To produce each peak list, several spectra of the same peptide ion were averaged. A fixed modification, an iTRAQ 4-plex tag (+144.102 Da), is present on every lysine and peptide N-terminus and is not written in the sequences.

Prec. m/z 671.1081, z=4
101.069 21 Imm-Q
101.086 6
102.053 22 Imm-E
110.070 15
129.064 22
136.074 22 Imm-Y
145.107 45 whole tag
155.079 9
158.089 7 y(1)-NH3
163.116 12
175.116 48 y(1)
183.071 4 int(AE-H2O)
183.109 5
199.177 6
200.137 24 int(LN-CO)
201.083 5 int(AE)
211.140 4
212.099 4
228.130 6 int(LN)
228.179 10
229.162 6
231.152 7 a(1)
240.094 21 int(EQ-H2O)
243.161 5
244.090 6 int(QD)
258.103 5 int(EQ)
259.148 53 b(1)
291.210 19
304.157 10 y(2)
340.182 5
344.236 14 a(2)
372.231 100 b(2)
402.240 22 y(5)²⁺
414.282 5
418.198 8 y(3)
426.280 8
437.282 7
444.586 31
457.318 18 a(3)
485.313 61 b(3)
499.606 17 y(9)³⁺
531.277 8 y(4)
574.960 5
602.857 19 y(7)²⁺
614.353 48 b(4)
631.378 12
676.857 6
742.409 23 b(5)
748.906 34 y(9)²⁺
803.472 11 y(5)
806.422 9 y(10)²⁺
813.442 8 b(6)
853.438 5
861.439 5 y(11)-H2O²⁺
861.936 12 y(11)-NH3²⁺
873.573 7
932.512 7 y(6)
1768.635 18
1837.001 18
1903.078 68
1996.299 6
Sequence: NLIEQAEQDYEKEKLNER, probability 99%
Modified residues: only the fixed ones
Elemental formula: C107[13C]9H189N30[15N]3O39
Monoisotopic mass: 2680.4033 Da
Intensity explained: 69%
Order not fixed by the main ion series: E7-Q8, Y10-E11

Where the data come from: The sample was sourced from Arabidopsis thaliana. The experiment used HCD for fragmentation.